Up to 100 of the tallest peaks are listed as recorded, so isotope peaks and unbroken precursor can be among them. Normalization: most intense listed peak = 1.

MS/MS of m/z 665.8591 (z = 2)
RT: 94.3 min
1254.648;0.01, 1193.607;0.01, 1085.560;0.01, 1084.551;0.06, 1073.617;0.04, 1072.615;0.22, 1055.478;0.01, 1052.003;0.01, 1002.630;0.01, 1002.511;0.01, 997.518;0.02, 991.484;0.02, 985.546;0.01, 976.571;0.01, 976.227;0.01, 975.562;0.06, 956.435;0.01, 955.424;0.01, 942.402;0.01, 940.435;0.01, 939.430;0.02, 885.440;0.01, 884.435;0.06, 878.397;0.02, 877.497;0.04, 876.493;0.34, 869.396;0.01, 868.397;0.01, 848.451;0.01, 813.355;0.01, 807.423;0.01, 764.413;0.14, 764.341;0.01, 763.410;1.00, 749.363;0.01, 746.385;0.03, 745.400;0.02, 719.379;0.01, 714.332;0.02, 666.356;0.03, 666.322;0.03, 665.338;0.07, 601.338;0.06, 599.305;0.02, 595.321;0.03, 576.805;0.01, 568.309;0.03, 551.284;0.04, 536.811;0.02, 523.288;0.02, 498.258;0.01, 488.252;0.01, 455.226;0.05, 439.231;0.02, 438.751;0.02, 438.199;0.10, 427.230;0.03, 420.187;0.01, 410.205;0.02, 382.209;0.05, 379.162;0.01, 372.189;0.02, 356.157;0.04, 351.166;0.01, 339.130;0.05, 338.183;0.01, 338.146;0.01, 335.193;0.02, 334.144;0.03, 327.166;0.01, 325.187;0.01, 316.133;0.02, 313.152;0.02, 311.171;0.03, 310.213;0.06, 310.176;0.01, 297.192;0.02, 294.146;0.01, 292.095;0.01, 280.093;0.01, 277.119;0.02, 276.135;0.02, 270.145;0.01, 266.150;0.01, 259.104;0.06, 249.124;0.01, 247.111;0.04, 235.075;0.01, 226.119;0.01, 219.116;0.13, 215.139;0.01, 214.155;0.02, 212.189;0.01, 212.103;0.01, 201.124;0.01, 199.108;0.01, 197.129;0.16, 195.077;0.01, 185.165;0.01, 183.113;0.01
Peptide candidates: {"SGNPVLPAGVTYR": "99%"}
PTMs: none; Monoisotopic mass: 1329.7041 Da; Precursor mass error: -0.3 ppm; Intensity explained: 69%; Bonds covered: 7 of 12; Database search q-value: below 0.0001; Taxon: Chlorobaculum tepidum; Precursor neutral mass: 1329.704 Da
Marked peaks: y2 at 338.183, y3 at 439.231, y5 at 595.321, y7 at 763.410, y7++ at 382.209, y8 at 876.493, y8++ at 438.751, y9 at 975.562, y10 at 1072.615, y10++ at 536.811, b3 at 259.104, b4 at 356.157, b5 at 455.226, b6 at 568.309, y7-H2O at 745.400, y7-NH3 at 746.385, b4-H2O at 338.146, b4-NH3 at 339.130, b5-NH3 at 438.199, b6-NH3 at 551.284, b8-NH3 at 719.379, a5 at 427.230, int(VT-H2O) at 183.113, int(PV) at 197.129, int(VT) at 201.124, int(NP) at 212.103, int(PAG) at 226.119, int(PVL) at 310.213, int(NPV) at 311.171, int(PAGV) at 325.187, y7 13C at 764.413, y8 13C at 877.497, y9 13C at 976.571, y10 13C at 1073.617
Likely also present: M[Oxidation]VSLGIDTYSTK, charge 2, m/z 665.83; its peaks: b2 at 247.111, b3 at 334.144, y3 at 335.193, y4 at 498.258, y5 at 599.305, y6 at 714.332, y8 at 884.435, y9 at 997.518, y10 at 1084.551

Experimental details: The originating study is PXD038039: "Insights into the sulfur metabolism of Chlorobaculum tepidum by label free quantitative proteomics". Sample: Chlorobaculum tepidum TLS. Sample details: material: whole cell lysate; time: 40 hours post incubation. Proteins were digested with trypsin. Fragmentation type: HCD.